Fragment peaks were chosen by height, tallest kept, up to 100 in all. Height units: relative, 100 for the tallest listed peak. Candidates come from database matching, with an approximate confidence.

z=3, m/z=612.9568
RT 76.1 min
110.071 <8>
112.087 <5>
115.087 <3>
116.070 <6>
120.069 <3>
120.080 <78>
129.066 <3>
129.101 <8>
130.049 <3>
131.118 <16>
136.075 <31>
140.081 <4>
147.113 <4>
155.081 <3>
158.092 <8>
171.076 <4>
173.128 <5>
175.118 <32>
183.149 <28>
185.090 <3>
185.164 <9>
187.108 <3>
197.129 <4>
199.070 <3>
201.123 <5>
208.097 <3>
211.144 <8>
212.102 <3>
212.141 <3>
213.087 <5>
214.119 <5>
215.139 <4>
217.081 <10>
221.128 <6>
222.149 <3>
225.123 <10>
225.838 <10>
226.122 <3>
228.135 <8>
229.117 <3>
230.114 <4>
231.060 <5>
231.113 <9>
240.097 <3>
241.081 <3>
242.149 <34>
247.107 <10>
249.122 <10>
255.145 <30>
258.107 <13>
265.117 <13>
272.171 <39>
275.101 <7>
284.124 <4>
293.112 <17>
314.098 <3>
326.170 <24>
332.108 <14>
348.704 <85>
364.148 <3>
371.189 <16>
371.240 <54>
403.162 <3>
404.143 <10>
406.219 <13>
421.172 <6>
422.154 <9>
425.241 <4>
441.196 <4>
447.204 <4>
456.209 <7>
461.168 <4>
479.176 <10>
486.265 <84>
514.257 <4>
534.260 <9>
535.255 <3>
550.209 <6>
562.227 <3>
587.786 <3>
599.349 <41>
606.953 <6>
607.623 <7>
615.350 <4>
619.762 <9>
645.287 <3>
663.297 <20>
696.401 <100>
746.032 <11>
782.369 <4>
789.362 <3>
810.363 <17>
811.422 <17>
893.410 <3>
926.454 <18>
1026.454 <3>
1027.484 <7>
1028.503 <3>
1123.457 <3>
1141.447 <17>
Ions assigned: 175.118 [y1]; 272.171 [y2]; 371.240 [y3]; 486.265 [y4]; 599.349 [y5]; 696.401 [y6]; 348.704 [y6++]; 811.422 [y7]; 406.219 [y7++]; 926.454 [y8]; 514.257 [y9++]; 587.786 [y10++]; 242.149 [b2]; 371.189 [b3]; 663.297 [b5]; 810.363 [b6]; 158.092 [y1-NH3]; 255.145 [y2-NH3]; 789.362 [y13-H2O++]; 225.123 [b2-NH3]; 645.287 [b5-H2O]; 1123.457 [b9-H2O]; 782.369 [a6]; 606.953 [p-H2O+++]; 183.149 [int(PI-CO)]; 185.090 [int(DP-CO)]; 197.129 [int(VP)]; 199.070 [int(TD-H2O)]; 201.123 [int(ID-CO)]; 211.144 [int(PI)]; 213.087 [int(DP)]; 217.081 [int(TD)]; 221.128 [int(FT-CO)]; 229.117 [int(ID)]; 230.114 [int(QE-CO)]; 231.060 [int(DD)]; 231.113 [int(FT-H2O)]; 240.097 [int(QE-H2O)]; 249.122 [int(FT)]; 258.107 [int(QE)]; 265.117 [int(EY-CO)]; 275.101 [int(EY-H2O)]; 293.112 [int(EY)]; 314.098 [int(TDD-H2O)]; 326.170 [int(DPI)]; 332.108 [int(TDD)]; 364.148 [int(FTD)]; 403.162 [int(QEY-H2O)]; 404.143 [int(EYE-H2O)]; 421.172 [int(QEY)]; 422.154 [int(EYE)]; 425.241 [int(PIDV)]; 441.196 [int(DDPI)]; 479.176 [int(FTDD)]; 550.209 [int(QEYE)]; 112.087 [imm(R-NH3)]; 120.080 [imm(F)]; 136.075 [imm(Y)]
Likeliest peptide: IQEYEFTDDPIDVPR (prob. 99%)
Theoretical neutral mass: 1835.8578 Da
Share of listed intensity explained: 81%
Bonds covered: 12 of 14
From protein: Transcriptional adapter 3 (TADA3, O75528)
Order not fixed by the main ion series: I1-Q2, Y4-E5

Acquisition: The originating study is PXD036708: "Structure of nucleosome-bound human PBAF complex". The biological material was derived from Homo sapiens. The enzyme used for digestion was trypsin. Precursors were fragmented using HCD; instrument: Q Exactive.